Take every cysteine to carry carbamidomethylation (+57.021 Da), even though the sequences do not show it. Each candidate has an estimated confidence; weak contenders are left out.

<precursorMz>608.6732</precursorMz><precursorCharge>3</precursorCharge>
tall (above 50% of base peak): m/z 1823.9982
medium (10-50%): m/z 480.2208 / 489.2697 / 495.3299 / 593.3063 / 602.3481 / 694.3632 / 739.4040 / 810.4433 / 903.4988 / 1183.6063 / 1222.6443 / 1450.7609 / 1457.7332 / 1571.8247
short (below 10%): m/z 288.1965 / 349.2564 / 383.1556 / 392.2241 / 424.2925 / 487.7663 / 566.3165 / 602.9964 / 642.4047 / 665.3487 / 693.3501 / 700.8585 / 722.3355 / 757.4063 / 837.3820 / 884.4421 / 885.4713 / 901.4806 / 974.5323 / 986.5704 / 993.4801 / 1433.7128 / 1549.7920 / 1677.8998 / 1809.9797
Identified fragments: y5+ = 602.3481 | p-NH3+++ = 602.9964 | y6+ = 739.4040 | y14-H2O++ = 810.4433 | b11+ = 1222.6443 | b13-NH3+ = 1433.7128 | b13+ = 1450.7609 | b15+ = 1677.8998 | p+ = 1823.9982
Possible identities: {"VSKAVEVMIQHVENLK": "90%"}
Formula: C80H138N22O24S; Precursor error: +0.1 ppm; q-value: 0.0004; Protein match: Inositol 1,4,5-triphosphate receptor associated 2 (IRAG2, Q12912); Protein positions: 307-322; Organism: Homo sapiens; Order not shown by the fragments: V1-Q10, V12-E13, N14-L15

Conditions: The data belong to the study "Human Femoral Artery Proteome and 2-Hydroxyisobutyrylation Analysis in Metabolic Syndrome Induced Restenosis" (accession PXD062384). The sample was obtained from Homo sapiens. Digest: trypsin. The instrument used was timsTOF Pro. Fragments with a clear isotope pattern were recalculated as singly charged ions.